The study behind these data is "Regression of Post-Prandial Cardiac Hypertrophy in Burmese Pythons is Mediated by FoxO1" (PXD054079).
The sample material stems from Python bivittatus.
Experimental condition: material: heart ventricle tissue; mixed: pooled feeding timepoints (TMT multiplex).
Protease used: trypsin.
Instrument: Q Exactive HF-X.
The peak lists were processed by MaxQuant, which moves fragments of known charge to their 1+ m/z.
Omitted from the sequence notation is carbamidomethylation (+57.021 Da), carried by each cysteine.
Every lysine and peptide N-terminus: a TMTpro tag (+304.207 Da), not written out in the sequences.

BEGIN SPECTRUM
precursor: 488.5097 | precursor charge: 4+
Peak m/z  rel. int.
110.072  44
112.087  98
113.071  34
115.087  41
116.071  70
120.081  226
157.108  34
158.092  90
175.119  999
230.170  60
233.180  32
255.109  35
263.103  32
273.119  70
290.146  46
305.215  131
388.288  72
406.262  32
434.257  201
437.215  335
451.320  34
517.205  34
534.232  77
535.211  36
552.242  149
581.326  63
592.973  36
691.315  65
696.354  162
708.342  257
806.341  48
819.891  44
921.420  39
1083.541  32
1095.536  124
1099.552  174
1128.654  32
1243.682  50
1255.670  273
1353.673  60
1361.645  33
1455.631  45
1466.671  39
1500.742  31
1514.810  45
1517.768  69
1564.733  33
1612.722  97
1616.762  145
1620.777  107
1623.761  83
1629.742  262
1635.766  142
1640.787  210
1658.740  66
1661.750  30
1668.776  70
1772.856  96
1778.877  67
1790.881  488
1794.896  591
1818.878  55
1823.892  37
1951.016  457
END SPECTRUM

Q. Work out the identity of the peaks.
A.
175.119  y1
290.146  y2
437.215  y3
552.242  y4
708.342  y5
1255.670  y7
1517.768  y9
434.257  b1
581.326  b2
696.354  b3
1128.654  b4
1243.682  b5
1514.810  b7
592.973  b9^3+
157.108  y1-H2O
158.092  y1-NH3
273.119  y2-NH3
534.232  y4-H2O
535.211  y4-NH3
691.315  y5-NH3
806.341  y6-NH3
1353.673  y8-NH3
1500.742  y9-NH3
406.262  a1
1951.016  p
263.103  internal FD
112.087  R-NH3 immonium
120.081  F immonium
305.215  cleaved tag

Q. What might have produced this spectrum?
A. EFDKDRDFDR (99%)

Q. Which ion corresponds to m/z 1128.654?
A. It is b4 at m/z 1128.654: the first 4 residues (EFDK), charge 1+.